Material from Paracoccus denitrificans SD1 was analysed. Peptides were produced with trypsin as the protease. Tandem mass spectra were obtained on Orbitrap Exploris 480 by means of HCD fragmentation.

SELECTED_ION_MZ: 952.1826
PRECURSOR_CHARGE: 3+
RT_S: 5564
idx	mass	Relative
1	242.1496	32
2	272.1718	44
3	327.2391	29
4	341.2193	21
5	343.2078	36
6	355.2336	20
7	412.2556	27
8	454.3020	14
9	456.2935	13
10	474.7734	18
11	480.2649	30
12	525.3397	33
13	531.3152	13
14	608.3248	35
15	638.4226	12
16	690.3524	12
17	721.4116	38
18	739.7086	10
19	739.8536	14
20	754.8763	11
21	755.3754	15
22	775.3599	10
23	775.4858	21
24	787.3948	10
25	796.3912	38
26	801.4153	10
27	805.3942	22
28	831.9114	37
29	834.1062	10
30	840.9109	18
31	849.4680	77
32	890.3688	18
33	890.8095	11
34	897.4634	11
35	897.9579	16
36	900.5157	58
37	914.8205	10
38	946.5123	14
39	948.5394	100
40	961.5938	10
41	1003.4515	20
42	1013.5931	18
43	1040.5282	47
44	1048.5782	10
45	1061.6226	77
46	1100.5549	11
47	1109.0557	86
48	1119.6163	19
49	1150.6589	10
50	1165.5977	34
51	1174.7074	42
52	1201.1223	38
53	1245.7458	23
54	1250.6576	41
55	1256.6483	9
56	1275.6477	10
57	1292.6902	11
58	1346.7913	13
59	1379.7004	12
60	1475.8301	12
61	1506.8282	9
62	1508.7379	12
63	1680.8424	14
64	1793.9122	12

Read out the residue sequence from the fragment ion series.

The precursor at m/z 952.1826 with charge 3+ has a neutral mass of 2853.526 Da.

y-ion series, C-terminus onward, starting at 19.018 (water plus a proton):
y2 272.1718: +253.1540 = tentatively P + R, order unknown
y3 343.2078: +71.0360 = A
y4 480.2649: +137.0571 = H
y5 608.3248: +128.0599 = Q
y6 721.4116: +113.0868 = L/I
y7 849.4680: +128.0564 = Q
y8 948.5394: +99.0714 = V
y9 1061.6226: +113.0832 = L/I
y10 1174.7074: +113.0848 = L/I
y11 1245.7458: +71.0384 = A
y12 1346.7913: +101.0455 = T
y13 1475.8301: +129.0388 = E
Between the last y ion and the whole peptide (MH+): 1378.70 = an unread stretch

Reading the b ions from the N-terminus, with a proton (1.007) as the start:
b 242.1496: +241.1423 = tentatively L/I + Q, order unknown
b 355.2336: +113.0840 = L/I
b 454.3020: +99.0684 = V
b 525.3397: +71.0377 = A
b 638.4226: +113.0829 = L/I
b 775.4858: +137.0632 = H
b 1048.5782: +273.0924 = tentatively S + W, order unknown
b 1119.6163: +71.0381 = A
b 1250.6576: +131.0413 = M
b 1379.7004: +129.0428 = E
b 1508.7379: +129.0375 = E
b 1680.8424: +172.1045 = tentatively A + T, order unknown
b 1793.9122: +113.0698 = L/I

Result: (241.1423 Da)LVALH(273.0924 Da)AMEETALLVQLQHA(253.1540 Da), incomplete where a mass is shown. L = Leu or Ile.

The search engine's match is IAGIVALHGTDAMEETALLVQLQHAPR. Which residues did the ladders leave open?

- IAG: calculated 241.143, observed 241.1423
- GTD: calculated 273.096, observed 273.0924
- PR: calculated 253.154, observed 253.1540
Total: 2853.517 Da calculated, 2853.526 Da from the precursor.

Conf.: 0.99
Peak labels: y2 (272.1718), y3 (343.2078), y4 (480.2649), y5 (608.3248), y6 (721.4116), y7 (849.4680), y8 (948.5394), y8^2 (474.7734), y9 (1061.6226), y9^2 (531.3152), y10 (1174.7074), y11 (1245.7458), y12 (1346.7913), y13 (1475.8301), y19^2 (1040.5282), y20^2 (1109.0557), y21^2 (1165.5977), y22^2 (1201.1223), y25^3 (890.8095), b3 (242.1496), b4 (355.2336), b5 (454.3020), b6 (525.3397), b7 (638.4226), b8 (775.4858), b11 (1048.5782), b12 (1119.6163), b13 (1250.6576), b14 (1379.7004), b14^2 (690.3524), b15 (1508.7379), b15^2 (754.8763), b16^2 (805.3942), b17 (1680.8424), b17^2 (840.9109), b18 (1793.9122), b18^2 (897.4634), y20-NH3^2 (1100.5549), b16-H2O^2 (796.3912), b17-H2O^2 (831.9114), a4 (327.2391), precursor-NH3^3 (946.5123), internal LVQ (341.2193), b15^2+i (755.3754), b18^2+i (897.9579)